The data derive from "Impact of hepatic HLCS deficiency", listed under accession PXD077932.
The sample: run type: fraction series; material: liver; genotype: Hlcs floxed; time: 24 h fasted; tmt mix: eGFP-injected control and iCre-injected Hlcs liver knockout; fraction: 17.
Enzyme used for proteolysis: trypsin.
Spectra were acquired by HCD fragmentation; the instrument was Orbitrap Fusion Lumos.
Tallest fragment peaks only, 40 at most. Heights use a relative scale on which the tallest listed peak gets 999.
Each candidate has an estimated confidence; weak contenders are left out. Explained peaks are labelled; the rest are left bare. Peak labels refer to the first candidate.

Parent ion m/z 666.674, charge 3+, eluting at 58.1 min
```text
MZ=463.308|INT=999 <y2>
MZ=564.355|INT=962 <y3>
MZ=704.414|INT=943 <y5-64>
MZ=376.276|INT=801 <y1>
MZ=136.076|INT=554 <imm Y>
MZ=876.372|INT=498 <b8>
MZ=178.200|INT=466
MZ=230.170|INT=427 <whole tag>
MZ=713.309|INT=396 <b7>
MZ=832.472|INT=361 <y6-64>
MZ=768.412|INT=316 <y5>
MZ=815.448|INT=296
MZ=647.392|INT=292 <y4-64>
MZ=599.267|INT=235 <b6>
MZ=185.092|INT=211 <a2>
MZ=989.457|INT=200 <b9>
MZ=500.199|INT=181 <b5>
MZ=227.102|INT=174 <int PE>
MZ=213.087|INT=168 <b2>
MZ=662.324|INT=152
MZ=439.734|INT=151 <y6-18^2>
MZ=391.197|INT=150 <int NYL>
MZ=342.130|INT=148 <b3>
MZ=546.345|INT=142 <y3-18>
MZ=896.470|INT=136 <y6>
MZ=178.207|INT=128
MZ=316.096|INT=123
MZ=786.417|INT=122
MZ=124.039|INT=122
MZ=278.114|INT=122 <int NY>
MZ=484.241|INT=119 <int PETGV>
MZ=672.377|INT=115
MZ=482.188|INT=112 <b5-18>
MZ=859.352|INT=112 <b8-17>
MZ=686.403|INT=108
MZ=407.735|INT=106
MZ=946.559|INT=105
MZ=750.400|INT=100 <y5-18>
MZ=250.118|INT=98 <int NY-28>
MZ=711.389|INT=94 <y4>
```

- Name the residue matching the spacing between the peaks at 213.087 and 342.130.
  Between the peaks lies a gap of 129.043, matching glutamate (E), for which the residue mass is 129.043.

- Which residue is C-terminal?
  Lysine, symbol K.

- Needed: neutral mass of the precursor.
  That works out to 1997.000 Da: (m/z − 1.00728) × 3.

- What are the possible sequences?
  DPETGVNYLIQGM[+15.9949]TSK[+229.1629], 99%